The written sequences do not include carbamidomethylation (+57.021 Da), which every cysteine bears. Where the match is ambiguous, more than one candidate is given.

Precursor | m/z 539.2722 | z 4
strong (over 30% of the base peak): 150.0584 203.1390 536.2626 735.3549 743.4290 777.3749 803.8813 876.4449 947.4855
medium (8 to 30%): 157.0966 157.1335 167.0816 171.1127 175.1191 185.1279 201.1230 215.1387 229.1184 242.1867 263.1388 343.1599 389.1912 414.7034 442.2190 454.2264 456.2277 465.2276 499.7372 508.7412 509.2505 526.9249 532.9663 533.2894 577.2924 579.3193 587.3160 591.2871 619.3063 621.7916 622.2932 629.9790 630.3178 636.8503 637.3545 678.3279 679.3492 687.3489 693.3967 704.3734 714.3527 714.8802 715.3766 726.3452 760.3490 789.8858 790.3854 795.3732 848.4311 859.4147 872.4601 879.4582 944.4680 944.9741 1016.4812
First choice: GVYKEHNTSPEINHIVSVM (99%)
Calculated mass: 2153.0575 Da
Precursor error: +1.0 ppm
Taxon: Nematostella vectensis
Annotated peaks: 150.0584 y1 | 157.0966 b2 | 577.2924 b5 | 714.3527 b6 | 414.7034 b7(2+) | 465.2276 b8(2+) | 1016.4812 b9 | 508.7412 b9(2+) | 621.7916 b11(2+) | 678.3279 b12(2+) | 735.3549 b13(2+) | 803.8813 b14(2+) | 536.2626 b14(3+) | 456.2277 b8-H2O(2+) | 499.7372 b9-H2O(2+) | 726.3452 b13-H2O(2+) | 795.3732 b14-NH3(2+) | 944.4680 b17-H2O(2+) | 944.9741 b17-NH3(2+) | 454.2264 internal PEIN | 509.2505 internal KEHN | 591.2871 internal PEINH | 704.3734 internal PEINHI | 622.2932 b11(2+) isotope

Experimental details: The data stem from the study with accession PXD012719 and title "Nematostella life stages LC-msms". Organism of origin: Nematostella vectensis. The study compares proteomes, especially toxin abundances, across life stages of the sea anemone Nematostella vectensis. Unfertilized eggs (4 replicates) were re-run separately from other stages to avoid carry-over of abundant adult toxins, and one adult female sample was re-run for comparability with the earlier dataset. Proteolysis was carried out with trypsin. The mass spectrometer used was Q Exactive, with HCD as the fragmentation method.